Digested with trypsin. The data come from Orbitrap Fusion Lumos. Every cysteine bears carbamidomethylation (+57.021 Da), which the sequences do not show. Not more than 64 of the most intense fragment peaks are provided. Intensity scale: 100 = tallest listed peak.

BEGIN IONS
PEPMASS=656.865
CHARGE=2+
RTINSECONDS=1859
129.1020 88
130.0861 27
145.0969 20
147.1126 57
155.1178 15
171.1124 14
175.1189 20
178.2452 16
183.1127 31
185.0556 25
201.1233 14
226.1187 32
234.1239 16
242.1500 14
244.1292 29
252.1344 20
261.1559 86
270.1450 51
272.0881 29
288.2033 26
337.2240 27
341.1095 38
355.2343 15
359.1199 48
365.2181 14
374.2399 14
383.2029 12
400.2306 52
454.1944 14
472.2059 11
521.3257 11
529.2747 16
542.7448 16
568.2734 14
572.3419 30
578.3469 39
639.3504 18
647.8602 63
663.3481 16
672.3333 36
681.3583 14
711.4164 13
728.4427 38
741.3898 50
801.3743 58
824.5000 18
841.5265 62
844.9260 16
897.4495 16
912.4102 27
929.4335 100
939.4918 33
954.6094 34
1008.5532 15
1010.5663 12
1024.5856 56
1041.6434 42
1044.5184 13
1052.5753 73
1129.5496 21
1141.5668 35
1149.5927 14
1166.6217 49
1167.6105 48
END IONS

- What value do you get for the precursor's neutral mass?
  Multiplying (m/z − 1.00728) by 2 gives a neutral mass of 1311.715 Da.

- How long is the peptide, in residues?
  11 residues in total.

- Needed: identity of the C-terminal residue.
  K, lysine.

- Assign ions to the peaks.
  147.1126 y1 +K, 261.1559 y2 +N, 374.2399 y3 +I, 572.3419 y5 +PT, 728.4427 y6 +R, 841.5265 y7 +L, 954.6094 y8 +L, 1041.6434 y9 +S, 521.3257 y9++, 578.3469 y10++ +N, 272.0881 b2 +[Acetyl]-DN, 359.1199 b3 +S, 472.2059 b4 +L, 741.3898 b6 +LR, 939.4918 b8 +PT, 1052.5753 b9 +I, 1166.6217 b10 +N, 129.1020 y1-H2O, 130.0861 y1-NH3, 244.1292 y2-NH3, 711.4164 y6-NH3, 824.5000 y7-NH3, 341.1095 b3-H2O, 454.1944 b4-H2O, 1149.5927 b10-NH3, 1024.5856 a9, 647.8602 precursor-H2O++, 183.1127 internal SL-H2O, 201.1233 internal SL

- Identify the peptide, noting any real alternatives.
  [Acetyl]-DNSLLRPTINK (prob. 85%)

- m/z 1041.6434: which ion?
  The peak at m/z 1041.6434 belongs to y9, i.e. the last 9 residues (SLLRPTINK), charge 1+.